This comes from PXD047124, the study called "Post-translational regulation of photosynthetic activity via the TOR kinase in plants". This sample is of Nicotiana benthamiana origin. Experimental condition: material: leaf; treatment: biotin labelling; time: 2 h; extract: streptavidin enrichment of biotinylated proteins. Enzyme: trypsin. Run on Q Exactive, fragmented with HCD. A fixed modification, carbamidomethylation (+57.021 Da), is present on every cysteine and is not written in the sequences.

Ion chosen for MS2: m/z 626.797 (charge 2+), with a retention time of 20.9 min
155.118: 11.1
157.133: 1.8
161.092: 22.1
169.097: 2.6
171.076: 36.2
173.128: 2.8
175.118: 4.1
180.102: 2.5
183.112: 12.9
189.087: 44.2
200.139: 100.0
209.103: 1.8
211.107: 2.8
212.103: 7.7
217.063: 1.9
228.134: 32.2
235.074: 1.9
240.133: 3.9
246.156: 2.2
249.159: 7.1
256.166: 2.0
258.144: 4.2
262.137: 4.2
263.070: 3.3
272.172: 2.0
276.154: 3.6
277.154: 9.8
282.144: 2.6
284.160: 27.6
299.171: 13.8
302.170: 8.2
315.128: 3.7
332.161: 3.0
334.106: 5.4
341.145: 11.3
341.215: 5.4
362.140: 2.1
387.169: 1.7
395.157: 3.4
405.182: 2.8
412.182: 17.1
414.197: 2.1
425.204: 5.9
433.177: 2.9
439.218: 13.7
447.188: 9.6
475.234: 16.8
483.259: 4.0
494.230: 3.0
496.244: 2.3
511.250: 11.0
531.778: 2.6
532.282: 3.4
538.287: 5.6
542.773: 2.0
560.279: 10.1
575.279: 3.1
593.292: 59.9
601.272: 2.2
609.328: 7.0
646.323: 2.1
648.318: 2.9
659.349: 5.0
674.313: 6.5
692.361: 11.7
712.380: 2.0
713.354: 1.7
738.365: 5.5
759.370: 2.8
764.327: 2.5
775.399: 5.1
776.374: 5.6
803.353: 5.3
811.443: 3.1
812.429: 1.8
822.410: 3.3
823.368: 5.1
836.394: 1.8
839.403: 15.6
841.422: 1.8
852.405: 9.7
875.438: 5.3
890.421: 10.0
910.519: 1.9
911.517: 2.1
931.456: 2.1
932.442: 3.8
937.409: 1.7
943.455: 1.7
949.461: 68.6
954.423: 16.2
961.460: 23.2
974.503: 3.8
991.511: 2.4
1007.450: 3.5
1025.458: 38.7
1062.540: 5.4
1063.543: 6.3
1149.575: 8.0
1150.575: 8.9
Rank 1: NIAN[Deamidated]M[Oxidation]VPAYDK - 99%
Modifications: deamidation on N4 and oxidation on M5; Molecular formula: C54H85N13O19S; Calculated monoisotopic mass: 1251.5805 Da; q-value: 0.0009; Neutral mass: 1251.579 Da
Peak identities: [(262.137, "y2"), (425.204, "y3"), (496.244, "y4"), (593.292, "y5"), (692.361, "y6"), (839.403, "y7"), (954.423, "y8"), (1025.458, "y9"), (228.134, "b2"), (299.171, "b3"), (414.197, "b4"), (575.279, "y5-H2O"), (775.399, "y7-CH4SO"), (890.421, "y8-CH4SO"), (961.460, "y9-CH4SO"), (1007.450, "y9-H2O"), (211.107, "b2-NH3"), (282.144, "b3-NH3"), (200.139, "a2"), (332.161, "int(PAY)"), (334.106, "int(AN[Deamidated]M[Oxidation])"), (362.140, "int(N[Deamidated]M[Oxidation]V)"), (433.177, "int(AN[Deamidated]M[Oxidation]V)"), (447.188, "int(IAN[Deamidated]M[Oxidation])")]